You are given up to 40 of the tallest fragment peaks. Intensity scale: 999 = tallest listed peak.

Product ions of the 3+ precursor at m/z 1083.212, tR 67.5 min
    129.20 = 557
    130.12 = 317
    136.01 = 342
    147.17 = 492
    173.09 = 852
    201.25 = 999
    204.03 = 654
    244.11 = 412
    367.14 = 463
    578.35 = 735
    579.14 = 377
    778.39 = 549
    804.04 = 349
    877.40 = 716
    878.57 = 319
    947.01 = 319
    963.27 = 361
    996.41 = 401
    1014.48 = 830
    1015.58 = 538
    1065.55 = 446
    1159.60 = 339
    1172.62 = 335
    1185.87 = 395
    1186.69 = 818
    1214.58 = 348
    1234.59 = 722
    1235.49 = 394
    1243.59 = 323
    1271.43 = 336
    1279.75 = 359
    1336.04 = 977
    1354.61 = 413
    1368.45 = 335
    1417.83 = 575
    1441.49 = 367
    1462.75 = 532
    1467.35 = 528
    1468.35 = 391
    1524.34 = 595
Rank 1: TVITMAADRGAFIDQSQSLNIHVAEPNYGK with an M+1 precursor (prob. 80%)
Measured neutral mass: 3246.614 Da (M+1 peak)
Matched peaks: 136.01 is immonium Y, 147.17 is y1, 173.09 is a2, 201.25 is b2, 204.03 is y2, 367.14 is y3, 578.35 is y5, 778.39 is y7, 877.40 is y8, 878.57 is y8 isotope, 947.01 is b18^2+, 1014.48 is y9, 1015.58 is y9 isotope, 1185.87 is b22^2+, 1234.59 is b12, 1235.49 is b12 isotope, 1354.61 is y12, 1462.75 is b14, 1467.35 is y27^2+

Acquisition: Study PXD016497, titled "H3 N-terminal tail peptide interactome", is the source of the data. The sample was taken from Xenopus laevis. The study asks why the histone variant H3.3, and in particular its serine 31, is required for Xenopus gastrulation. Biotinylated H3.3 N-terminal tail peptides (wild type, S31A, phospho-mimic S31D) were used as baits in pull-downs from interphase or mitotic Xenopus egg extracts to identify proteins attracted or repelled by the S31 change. Sample details: material: egg extract; extract: biotinylated H3.3 N-terminal tail peptide pull-down, streptavidin beads. The proteins had been digested by trypsin. Acquisition: HCD on Orbitrap Fusion. Low-resolution MS/MS; allow 0.5 m/z on fragment masses.